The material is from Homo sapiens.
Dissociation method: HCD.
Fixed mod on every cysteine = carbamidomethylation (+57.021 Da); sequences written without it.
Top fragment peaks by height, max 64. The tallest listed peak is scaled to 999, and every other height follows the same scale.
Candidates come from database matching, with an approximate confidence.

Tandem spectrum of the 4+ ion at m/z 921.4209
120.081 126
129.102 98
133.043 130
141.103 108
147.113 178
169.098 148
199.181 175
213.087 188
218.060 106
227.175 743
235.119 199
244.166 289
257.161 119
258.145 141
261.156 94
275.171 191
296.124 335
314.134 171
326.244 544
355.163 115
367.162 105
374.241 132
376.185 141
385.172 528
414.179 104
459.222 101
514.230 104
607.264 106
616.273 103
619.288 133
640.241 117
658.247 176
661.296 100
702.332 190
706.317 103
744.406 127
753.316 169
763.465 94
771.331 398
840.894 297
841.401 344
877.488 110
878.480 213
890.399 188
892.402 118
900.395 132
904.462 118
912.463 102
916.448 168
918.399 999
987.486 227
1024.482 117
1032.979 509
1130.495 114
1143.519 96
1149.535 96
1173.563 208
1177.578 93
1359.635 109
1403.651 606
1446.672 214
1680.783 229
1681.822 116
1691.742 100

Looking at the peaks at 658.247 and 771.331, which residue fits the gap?
Here the gap is 113.084, a match for leucine or isoleucine (L/I) with its residue mass of 113.084.

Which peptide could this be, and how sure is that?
{"EFHEDLFPDTAGCVPATDPHSWWAGDNQQVQK": "90%"}

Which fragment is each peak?
y(1) 147.113
y(2) 275.171
y(3) 374.241
y(6) 744.406
y(8) 916.448
y(9) 987.486
y(10) 1173.563
y(11) 1359.635
y(12) 1446.672
y(14) 1680.783
y(14)++ 840.894
y(18)++ 1032.979
b(3) 414.179
b(5) 658.247
b(6) 771.331
b(7) 918.399
b(9) 1130.495
b(10)++ 616.273
y(1)-H2O 129.102
y(2)-H2O 257.161
y(2)-NH3 258.145
y(18)-NH3++ 1024.482
b(5)-H2O 640.241
b(6)-H2O 753.316
b(7)-H2O 900.395
b(10)-H2O++ 607.264
a(7) 890.399
internal-PA-CO 141.103
internal-PA 169.098
internal-PD 213.087
internal-GC 218.060
internal-PH 235.119
internal-PDT-H2O 296.124
internal-PDT 314.134
internal-DLF 376.185
internal-PDTA 385.172
internal-PATDPH 619.288
imm F 120.081
imm C(cam) 133.043
y(14)++ iso1 841.401